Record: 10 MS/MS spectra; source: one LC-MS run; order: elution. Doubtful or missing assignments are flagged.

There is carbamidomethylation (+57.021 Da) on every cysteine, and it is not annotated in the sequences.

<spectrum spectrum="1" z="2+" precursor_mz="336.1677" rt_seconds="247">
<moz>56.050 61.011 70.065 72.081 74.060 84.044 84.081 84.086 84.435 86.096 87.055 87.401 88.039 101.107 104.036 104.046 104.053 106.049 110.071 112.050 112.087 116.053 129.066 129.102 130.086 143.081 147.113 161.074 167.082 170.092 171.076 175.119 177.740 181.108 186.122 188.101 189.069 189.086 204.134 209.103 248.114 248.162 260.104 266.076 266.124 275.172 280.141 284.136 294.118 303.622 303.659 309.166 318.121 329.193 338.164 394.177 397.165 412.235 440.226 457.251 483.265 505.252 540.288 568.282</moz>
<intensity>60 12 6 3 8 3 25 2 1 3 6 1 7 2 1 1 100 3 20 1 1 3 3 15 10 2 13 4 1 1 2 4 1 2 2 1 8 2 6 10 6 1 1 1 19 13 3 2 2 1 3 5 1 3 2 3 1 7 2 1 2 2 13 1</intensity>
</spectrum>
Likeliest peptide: MGAHAGK
Confidence: confident, 99%
Calculated monoisotopic mass: 670.3221 Da
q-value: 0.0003
Source protein: Pre-mRNA-splicing factor RBM22 (RBM22, Q9NW64)
Organism: Homo sapiens
Ion assignments:
Imm-K-17 84.081
Imm-K 101.107
Imm-M 104.053
Imm-H 110.071
internal GA 129.066
y1-18 129.102
y1-17 130.086
y1 147.113
a2 161.074
internal AH-28 181.108
y2-18 186.122
b2 189.069
y2 204.134
internal AH 209.103
b3 260.104
internal GAH 266.124
y3 275.172
internal AHA 280.141
b4 397.165
y5 483.265
y6 540.288

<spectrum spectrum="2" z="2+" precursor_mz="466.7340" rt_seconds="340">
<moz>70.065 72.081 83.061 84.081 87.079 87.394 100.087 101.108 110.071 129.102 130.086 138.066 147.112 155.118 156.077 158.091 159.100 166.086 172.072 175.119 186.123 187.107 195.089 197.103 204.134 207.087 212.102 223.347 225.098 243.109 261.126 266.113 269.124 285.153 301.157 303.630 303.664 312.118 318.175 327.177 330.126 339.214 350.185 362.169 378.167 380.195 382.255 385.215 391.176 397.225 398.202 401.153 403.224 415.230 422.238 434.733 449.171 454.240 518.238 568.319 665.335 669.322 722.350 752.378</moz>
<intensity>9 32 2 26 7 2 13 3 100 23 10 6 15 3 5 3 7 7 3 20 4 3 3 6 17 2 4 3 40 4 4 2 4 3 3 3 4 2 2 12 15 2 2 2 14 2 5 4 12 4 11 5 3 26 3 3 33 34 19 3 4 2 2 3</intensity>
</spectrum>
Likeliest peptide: VM[+15.9949]RDPNGK
Confidence: confident, 99%
Calculated monoisotopic mass: 931.4546 Da
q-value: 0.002
Source protein: Polyadenylate-binding protein 4 (PABPC4, Q13310)
Organism: Homo sapiens
Ion assignments:
Imm-P 70.065
Imm-V 72.081
Imm-K-17 84.081
Imm-K 101.108
y1-18 129.102
y1-17 130.086
y1 147.112
y2-18 186.123
y2-17 187.107
y2 204.134
internal PNG 269.124
y3 318.175
b3-64 339.214
y4-17 398.202
y4 415.230
parent-64^2 434.733
b4-64 454.240
b4 518.238
b6-64 665.335

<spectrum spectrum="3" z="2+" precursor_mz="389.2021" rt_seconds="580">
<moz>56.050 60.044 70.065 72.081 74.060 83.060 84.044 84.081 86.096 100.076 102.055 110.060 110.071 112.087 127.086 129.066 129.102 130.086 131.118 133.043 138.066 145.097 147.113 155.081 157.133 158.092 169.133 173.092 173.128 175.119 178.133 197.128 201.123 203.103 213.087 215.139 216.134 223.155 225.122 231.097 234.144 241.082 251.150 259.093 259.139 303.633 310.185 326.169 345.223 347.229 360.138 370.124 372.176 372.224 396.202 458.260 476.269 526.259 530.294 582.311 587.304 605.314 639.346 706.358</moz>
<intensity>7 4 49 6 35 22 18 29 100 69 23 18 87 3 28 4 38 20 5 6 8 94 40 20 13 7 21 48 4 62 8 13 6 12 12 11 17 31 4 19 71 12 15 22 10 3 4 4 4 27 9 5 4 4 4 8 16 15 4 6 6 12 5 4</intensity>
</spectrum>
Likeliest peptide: ATEEISK
Confidence: confident, 99%
Calculated monoisotopic mass: 776.3916 Da
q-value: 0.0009
Source protein: ATPase family AAA domain-containing protein 3B (ATAD3B, Q5T9A4)
Organism: Homo sapiens
Ion assignments:
Imm-S 60.044
Imm-T 74.060
Imm-E-18 84.044
Imm-K-17 84.081
Imm-L/I 86.096
Imm-E 102.055
y1-18 129.102
y1-17 130.086
a2 145.097
y1 147.113
b2-18 155.081
b2 173.092
y2-18 216.134
y2 234.144
y3 347.229
internal TEE 360.138
internal EEI 372.176
y4-18 458.260
y4 476.269
y5-18 587.304
y5 605.314
y6 706.358

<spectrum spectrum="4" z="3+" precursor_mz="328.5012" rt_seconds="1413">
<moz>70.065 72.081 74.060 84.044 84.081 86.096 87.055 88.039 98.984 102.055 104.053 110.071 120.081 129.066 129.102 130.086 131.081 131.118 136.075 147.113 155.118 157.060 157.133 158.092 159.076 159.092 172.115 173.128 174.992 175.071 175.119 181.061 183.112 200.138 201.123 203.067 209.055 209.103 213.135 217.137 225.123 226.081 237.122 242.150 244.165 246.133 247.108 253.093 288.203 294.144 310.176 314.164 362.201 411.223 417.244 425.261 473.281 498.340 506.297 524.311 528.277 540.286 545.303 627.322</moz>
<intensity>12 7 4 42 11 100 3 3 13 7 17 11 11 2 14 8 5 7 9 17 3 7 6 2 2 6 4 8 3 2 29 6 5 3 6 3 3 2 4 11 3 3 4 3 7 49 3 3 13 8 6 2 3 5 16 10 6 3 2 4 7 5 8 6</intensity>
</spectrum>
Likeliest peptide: ENLSDHLR
Confidence: confident, 99%
Calculated monoisotopic mass: 982.4832 Da
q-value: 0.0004
Source protein: NK-tumor recognition protein (NKTR, P30414)
Organism: Homo sapiens
Ion assignments:
Imm-E-18 84.044
Imm-L/I 86.096
Imm-N 87.055
Imm-D 88.039
a1 102.055
Imm-H 110.071
y1-17 158.092
y1 175.119
y3^2 213.135
b2-18 226.081
y2 288.203
y5^2 314.164
y3 425.261
y4 540.286
y5 627.322

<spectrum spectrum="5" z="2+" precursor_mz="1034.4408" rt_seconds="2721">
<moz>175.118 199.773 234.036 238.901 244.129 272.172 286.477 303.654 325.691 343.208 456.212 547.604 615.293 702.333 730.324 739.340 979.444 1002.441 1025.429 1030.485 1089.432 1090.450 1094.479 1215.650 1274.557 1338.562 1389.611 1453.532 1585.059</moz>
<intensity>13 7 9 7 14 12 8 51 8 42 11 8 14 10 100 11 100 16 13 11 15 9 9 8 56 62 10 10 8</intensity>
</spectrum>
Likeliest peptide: KDEELDPM[+15.9949]DPSSYSDAPR
Confidence: probable, 90%
Calculated monoisotopic mass: 2066.8739 Da
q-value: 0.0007
Source protein: Polyglutamine-binding protein 1 (PQBP1, O60828)
Organism: Homo sapiens
Ion assignments:
y1 175.118
b2 244.129
y2 272.172
y3 343.208
b5 615.293
a6 702.333
b6 730.324
y9 979.444
parent-64^2 1002.441
parent-18^2 1025.429
b9 1089.432
y10 1094.479
y12-64 1274.557
y12 1338.562

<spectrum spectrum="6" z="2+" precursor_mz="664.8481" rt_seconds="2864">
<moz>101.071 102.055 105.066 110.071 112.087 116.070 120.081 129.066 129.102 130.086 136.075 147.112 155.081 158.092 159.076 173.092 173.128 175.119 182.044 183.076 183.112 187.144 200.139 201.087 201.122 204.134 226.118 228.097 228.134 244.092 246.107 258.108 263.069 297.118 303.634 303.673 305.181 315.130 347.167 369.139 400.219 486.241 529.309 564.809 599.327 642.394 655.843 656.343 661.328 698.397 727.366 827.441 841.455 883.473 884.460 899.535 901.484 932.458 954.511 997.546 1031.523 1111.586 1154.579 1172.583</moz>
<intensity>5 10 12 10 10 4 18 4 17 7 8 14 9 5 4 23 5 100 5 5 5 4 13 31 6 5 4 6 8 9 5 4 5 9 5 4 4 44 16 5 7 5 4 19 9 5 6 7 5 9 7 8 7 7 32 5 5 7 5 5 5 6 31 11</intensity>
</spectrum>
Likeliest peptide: AENLGEVLRGDR
Confidence: probable, 90%
Calculated monoisotopic mass: 1327.6844 Da
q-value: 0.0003
Source protein: Transmembrane 9 superfamily member 4 (TM9SF4, Q92544)
Organism: Homo sapiens
Ion assignments:
Imm-E 102.055
Imm-R-17 112.087
y1-17 158.092
a2 173.092
y1 175.119
b2-18 183.076
internal NL-28 200.139
b2 201.087
internal NL 228.134
internal EN 244.092
b3-18 297.118
b3 315.130
y3 347.167
y4-17 486.241
y10^2 564.809
y5-17 599.327
parent-18^2 655.843
parent-18^2 iso1 656.343
y6-17 698.397
y7-17 827.441
y8-18 883.473
y8-17 884.460
y8 901.484
y9-17 997.546
y10-17 1111.586
b11 1154.579

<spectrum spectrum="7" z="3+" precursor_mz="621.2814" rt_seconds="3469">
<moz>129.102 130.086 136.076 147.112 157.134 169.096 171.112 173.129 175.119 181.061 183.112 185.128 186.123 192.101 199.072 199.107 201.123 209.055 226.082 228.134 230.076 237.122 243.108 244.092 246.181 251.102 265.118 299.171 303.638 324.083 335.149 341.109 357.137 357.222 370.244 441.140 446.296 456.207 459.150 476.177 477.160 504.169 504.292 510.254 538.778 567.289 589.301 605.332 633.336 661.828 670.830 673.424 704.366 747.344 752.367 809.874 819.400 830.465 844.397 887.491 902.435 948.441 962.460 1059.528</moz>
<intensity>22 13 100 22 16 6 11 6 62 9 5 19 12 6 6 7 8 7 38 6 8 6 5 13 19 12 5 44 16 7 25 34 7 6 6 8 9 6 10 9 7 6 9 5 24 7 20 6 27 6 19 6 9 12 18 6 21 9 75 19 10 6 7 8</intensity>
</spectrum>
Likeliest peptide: ENDYYTPTGEFRVDR
Confidence: probable, 90%
Calculated monoisotopic mass: 1860.8279 Da
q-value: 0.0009
Source protein: Dolichyl-diphosphooligosaccharide--protein glycosyltransferase subunit STT3A (STT3A, P46977)
Organism: Homo sapiens
Ion assignments:
Imm-Y 136.076
y1 175.119
b2-18 226.082
b2 244.092
b3-18 341.109
b4-18 504.169
y9^2 538.778
y10^2 589.301
y11-18^2 661.828
y11^2 670.830
y12^2 752.367
y13^2 809.874
y8-17 962.460
y9-17 1059.528
Apparently also in the isolation window: RVTFEADENENITVVK (3+, m/z 621.99): y1 147.112, y2 246.181, b3 357.222, y4 446.296, b4 504.292, b5 633.336, y6 673.424, b7 819.400, b8 948.441

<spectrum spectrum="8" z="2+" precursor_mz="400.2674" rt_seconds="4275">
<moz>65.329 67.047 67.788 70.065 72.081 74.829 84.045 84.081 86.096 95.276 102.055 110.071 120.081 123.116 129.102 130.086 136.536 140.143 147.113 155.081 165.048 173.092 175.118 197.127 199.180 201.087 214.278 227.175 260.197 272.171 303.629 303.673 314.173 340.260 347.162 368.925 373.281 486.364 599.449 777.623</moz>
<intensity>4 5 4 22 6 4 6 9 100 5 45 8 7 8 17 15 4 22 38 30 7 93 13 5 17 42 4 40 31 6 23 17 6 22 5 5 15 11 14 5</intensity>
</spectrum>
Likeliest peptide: AELILLK
Confidence: possible, 45%
Also possible: AEIILLK [possible, 45%]
Mass alone cannot separate the I and L versions.
Ion assignments, assuming the first:
Imm-E-18 84.045
Imm-K-17 84.081
Imm-L/I 86.096
Imm-E 102.055
y1-18 129.102
y1-17 130.086
y1 147.113
a2 173.092
internal LI-28 199.180
b2 201.087
internal LI 227.175
y2 260.197
b3 314.173
internal LIL 340.260
y3 373.281
y4 486.364
y5 599.449

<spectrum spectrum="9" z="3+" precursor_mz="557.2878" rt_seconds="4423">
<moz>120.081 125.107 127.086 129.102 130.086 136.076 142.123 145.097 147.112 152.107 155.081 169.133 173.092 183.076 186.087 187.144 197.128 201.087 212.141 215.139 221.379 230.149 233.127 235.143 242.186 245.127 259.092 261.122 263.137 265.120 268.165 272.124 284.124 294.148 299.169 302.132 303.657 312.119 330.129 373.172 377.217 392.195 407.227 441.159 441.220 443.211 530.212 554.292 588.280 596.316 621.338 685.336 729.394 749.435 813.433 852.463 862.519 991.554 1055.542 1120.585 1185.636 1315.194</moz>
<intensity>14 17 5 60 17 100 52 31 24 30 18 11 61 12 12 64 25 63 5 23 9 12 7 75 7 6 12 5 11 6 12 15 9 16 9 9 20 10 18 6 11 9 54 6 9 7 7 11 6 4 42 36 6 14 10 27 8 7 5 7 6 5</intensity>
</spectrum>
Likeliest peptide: LTAEAEELKPFFM[+15.9949]K
Confidence: confident, 99%
Calculated monoisotopic mass: 1668.8433 Da
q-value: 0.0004
Source protein: Sterol O-acyltransferase 1 (SOAT1, P35610)
Organism: Homo sapiens
Ion assignments:
Imm-F 120.081
y1-18 129.102
y1-17 130.086
y1 147.112
a2 187.144
b2-18 197.128
b2 215.139
y2-64 230.149
b3-18 268.165
internal AEA 272.124
internal TAE-18 284.124
y2 294.148
internal TAE 302.132
internal EAE-18 312.119
internal EAE 330.129
internal TAEA 373.172
y3-64 377.217
internal PFF 392.195
y6^2 407.227
y3 441.220
internal AEEL 443.211
y4 588.280
y5-64 621.338
y5 685.336
y6-64 749.435
y6 813.433
y7-64 862.519
y8-64 991.554
y8 1055.542

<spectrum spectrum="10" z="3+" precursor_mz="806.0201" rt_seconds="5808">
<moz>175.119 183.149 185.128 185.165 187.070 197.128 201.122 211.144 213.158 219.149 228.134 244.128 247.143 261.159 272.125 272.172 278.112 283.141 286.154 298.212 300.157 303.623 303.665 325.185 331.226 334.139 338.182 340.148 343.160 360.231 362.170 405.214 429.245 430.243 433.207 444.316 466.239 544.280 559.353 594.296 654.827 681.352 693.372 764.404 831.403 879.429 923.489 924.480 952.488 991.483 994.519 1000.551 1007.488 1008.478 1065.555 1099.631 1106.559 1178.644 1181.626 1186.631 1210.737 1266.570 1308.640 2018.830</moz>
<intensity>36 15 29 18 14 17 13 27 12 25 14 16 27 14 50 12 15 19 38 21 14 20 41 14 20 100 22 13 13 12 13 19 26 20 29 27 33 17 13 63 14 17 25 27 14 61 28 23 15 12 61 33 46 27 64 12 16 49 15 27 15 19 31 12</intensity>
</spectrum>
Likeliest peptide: DGVLTEAM[+15.9949]MDACVQDAVQQYR
Confidence: possible, 55%
Also possible: DGVLTEAMM[+15.9949]DACVQDAVQQYR [possible, 45%]
The doubt is over which residue is modified.
Source protein: ATPase family AAA domain-containing protein 3B (ATAD3B, Q5T9A4)
Organism: Homo sapiens
Ion assignments, assuming the first:
y1 175.119
a3 244.128
b3 272.125
y2 338.182
internal VQD 343.160
y3 466.239
y4 594.296
y5 693.372
y6 764.404
y7 879.429
y8 1007.488
y9 1106.559
Apparently also in the isolation window: ADFVLAANSYDLAIK (2+, m/z 805.93): b2 187.070, b3 334.139, b4 433.207, y4 444.316, y9 994.519, y10 1065.555, y11 1178.644

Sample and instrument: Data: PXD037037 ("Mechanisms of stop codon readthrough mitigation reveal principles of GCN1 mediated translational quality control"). The study covers Caenorhabditis elegans and Homo sapiens. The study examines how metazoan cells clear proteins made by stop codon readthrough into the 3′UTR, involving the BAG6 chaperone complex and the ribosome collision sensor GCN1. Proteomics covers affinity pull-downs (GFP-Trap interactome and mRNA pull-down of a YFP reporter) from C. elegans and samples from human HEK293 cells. The digest was prepared with trypsin. For these measurements the instrument was Q Exactive HF and fragmentation was done by HCD.